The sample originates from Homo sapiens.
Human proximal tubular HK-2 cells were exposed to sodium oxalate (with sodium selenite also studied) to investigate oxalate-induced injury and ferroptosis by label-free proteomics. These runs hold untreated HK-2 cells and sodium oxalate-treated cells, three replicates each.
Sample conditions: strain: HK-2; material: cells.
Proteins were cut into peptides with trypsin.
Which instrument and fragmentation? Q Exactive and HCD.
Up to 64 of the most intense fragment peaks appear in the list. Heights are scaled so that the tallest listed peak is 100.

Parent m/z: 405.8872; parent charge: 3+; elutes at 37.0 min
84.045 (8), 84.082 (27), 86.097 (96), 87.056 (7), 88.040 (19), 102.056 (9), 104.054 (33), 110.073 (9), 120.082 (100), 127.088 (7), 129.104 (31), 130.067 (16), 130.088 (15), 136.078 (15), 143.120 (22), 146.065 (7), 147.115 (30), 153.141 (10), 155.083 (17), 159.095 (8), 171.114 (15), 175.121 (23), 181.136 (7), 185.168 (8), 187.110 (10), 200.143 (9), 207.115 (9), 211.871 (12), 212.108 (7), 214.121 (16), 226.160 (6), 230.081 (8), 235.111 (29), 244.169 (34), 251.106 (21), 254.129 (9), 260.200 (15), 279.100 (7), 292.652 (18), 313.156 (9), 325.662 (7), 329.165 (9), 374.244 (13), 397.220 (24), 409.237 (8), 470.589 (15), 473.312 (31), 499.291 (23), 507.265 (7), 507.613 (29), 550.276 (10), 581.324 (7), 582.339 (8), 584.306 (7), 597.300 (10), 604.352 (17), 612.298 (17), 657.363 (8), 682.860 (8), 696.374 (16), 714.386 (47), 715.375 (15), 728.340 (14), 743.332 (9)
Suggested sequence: DGRPWMVNIK, 0.99
PTMs: none; Calculated monoisotopic mass: 1214.6230 Da; Share of listed intensity explained: 34%; Cleavages seen: 6 of 9; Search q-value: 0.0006; Protein: Complex I intermediate-associated protein 30, mitochondrial (NDUFAF1, Q9Y375); Location: 215-224; Stretches of unproven order: D1-R3, P4-W5
Peaks accounted for: 147.12 y1, 260.20 y2, 374.24 y3, 473.31 y4, 604.35 y5, 329.17 b3, 612.30 b5, 743.33 b6, 129.10 y1-18, 130.09 y1-17, 88.04 a1, 84.08 imm. K-17, 86.10 imm. L/I, 87.06 imm. N, 104.05 imm. M, 159.10 imm. W